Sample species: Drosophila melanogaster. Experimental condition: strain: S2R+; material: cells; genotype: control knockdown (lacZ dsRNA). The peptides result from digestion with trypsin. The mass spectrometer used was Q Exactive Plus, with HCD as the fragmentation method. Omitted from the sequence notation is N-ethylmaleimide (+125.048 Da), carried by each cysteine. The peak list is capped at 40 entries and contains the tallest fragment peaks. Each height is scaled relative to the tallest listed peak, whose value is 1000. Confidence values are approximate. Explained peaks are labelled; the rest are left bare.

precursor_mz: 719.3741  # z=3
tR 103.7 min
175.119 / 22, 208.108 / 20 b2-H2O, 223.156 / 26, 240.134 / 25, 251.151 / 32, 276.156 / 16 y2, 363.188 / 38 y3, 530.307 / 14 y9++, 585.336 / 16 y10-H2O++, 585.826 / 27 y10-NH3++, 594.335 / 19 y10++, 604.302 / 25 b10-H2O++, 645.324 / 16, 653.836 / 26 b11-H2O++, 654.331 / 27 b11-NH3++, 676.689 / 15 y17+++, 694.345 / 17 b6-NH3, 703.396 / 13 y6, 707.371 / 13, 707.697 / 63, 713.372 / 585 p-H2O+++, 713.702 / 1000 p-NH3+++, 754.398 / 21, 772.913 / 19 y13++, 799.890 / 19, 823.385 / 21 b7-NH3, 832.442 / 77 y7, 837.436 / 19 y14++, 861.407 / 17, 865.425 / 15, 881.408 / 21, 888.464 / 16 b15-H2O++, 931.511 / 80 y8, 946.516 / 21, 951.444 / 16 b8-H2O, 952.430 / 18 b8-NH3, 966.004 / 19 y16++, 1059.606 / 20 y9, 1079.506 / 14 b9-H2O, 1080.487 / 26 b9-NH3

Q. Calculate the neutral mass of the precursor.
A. Using (m/z − 1.00728) × 3, the mass is 2155.100 Da.

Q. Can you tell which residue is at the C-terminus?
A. It is lysine (K).

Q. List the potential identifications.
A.
  QPEKEVEEQKVEQVLSEK (high, 99%)